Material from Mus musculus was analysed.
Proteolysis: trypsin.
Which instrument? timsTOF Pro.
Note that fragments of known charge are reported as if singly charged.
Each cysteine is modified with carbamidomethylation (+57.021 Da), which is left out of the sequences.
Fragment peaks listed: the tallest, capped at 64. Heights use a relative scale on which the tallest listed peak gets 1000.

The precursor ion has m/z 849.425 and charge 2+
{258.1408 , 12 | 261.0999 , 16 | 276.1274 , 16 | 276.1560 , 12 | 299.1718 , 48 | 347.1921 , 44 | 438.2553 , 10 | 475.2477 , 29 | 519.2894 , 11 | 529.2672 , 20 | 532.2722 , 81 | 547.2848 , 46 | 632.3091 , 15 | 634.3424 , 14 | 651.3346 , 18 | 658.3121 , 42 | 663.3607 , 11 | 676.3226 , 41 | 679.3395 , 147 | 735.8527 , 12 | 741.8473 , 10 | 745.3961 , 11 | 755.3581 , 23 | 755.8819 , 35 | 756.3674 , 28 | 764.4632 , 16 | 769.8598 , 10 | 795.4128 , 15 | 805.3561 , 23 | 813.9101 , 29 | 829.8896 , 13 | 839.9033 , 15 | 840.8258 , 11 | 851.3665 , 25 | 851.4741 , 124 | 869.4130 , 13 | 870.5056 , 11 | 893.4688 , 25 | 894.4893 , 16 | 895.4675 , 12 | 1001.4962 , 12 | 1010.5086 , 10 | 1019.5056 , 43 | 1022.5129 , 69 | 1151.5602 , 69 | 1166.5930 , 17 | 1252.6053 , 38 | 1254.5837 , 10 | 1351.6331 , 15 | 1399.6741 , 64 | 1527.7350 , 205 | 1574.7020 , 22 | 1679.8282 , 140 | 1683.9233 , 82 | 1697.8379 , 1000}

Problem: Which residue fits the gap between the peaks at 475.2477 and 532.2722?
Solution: Gap 57.0245: glycine (G), residue mass 57.0215.

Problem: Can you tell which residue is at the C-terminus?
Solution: Lysine (K).

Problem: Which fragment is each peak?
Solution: 276.1560 [y2 +EK], 347.1921 [y3 +A], 475.2477 [y4 +Q], 532.2722 [y5 +G], 679.3395 [y6 +F], 893.4688 [y7 +K[hydroxyisobutyryl]], 1022.5129 [y8 +E], 1151.5602 [y9 +E], 1252.6053 [y10 +T], 1399.6741 [y11 +F], 1527.7350 [y12 +Q], 813.9101 [y13^2 +V], 299.1718 [b3 +AVQ], 547.2848 [b5 +FT], 676.3226 [b6 +E], 1019.5056 [b8 +EK[hydroxyisobutyryl]], 1351.6331 [b11 +FGQ], 258.1408 [y2-H2O], 755.3581 [y12-H2O^2], 658.3121 [b6-H2O], 1001.4962 [b8-H2O], 519.2894 [a5], 1697.8379 [prec]

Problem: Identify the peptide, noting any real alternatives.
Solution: AVQFTEEK[hydroxyisobutyryl]FGQAEK
Estimated confidence: 90%